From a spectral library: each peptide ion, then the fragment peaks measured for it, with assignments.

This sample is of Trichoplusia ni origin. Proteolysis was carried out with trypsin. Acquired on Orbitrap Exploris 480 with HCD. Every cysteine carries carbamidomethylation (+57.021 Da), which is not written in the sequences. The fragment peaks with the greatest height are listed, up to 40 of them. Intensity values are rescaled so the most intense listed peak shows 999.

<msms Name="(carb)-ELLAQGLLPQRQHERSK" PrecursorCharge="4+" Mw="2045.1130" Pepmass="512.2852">
<mz_values>129.102 143.081 145.061 147.113 155.081 173.056 173.092 185.128 197.128 199.180 201.087 215.139 234.144 243.134 272.124 286.140 321.177 330.130 392.214 401.167 443.213 463.251 514.250 520.291 520.622 577.294 583.312 585.286 639.853 660.859 688.326 689.324 706.336 714.329 724.907 780.423 788.937 819.420 820.423 824.456</mz_values>
<intensity_values>203 201 305 157 158 680 751 155 290 226 918 483 304 257 274 255 503 551 458 170 207 329 221 187 271 692 759 225 231 164 226 231 710 204 999 203 316 251 365 460</intensity_values>
<annotation>"y1-18" "" "a1" "y1" "" "b1" "" "" "" "" "" "" "y2" "" "" "b2" "" "" "" "" "" "" "" "" "" "" "y9^2" "" "y10^2" "" "" "" "" "" "y12^2" "y13-17^2" "y13^2" "" "b14-17^2" "y14^2"</annotation>
</msms>
Reliability: 90%

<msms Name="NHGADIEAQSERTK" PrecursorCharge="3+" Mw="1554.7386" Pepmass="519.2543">
<mz_values>129.102 130.050 147.113 183.113 201.123 224.114 235.082 244.093 248.160 252.109 365.696 366.188 378.155 392.702 410.220 418.210 478.169 481.240 481.575 495.194 502.235 507.906 508.237 513.577 531.281 533.303 551.280 591.252 608.279 620.338 652.826 720.297 731.369 737.320 748.396 784.394 791.338 808.354 819.432 948.473</mz_values>
<intensity_values>138 92 120 259 186 91 302 102 91 432 120 172 94 120 135 142 156 132 149 583 107 118 132 101 109 158 164 146 633 999 145 138 260 512 525 164 149 234 685 219</intensity_values>
<annotation>"y1-18" "" "y1" "" "" "a2" "b2-17" "GAD internal" "y2" "b2" "y6-18^2" "y6-17^2" "" "" "y7^2" "" "b5-17" "y13^3" "y13^3 isotope" "b5" "" "" "" "p-17^3" "y9^2" "y4" "" "b6-17" "b6" "y5" "y12^2" "b7-17" "y6-17" "b7" "y6" "" "b8-17" "b8" "y7" "y8"</annotation>
</msms>
Reliability: 99%